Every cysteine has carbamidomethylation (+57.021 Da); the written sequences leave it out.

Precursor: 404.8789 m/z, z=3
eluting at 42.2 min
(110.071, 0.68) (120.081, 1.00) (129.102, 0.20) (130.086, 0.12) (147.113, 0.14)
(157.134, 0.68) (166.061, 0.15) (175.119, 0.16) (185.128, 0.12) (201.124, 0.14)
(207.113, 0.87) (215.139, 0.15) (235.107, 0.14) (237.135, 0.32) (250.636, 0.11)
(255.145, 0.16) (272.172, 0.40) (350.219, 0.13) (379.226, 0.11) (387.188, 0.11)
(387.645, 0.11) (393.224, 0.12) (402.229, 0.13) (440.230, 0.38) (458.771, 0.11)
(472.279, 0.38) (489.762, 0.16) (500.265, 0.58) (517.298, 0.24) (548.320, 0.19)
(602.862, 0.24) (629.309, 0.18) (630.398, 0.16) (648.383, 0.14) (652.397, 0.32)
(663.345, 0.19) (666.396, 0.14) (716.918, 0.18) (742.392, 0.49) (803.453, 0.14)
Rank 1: VHIHPETSHR
Assignment confidence: 90%
Not ruled out: none close
Theoretical neutral mass: 1211.6160 Da
Precursor error: -0.9 ppm
Matched intensity: 21%
Cleavages seen: 5 of 9
Order not shown by the fragments: V1-H2, H4-P5, T7-H9
Peak identities: 175.119: y1, 500.265: y4, 250.636: y4++, 629.309: y5, 237.135: b2, 350.219: b3, 110.071: immonium H

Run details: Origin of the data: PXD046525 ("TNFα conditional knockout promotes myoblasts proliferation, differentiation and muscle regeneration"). The sample was obtained from Mus musculus. The sample: material: primary myoblasts; genotype: floxed control (Tnf flox); time: 2 days differentiation; extract: cytoplasmic protein fraction. Digested with trypsin. Instrument: Orbitrap Exploris 480, HCD.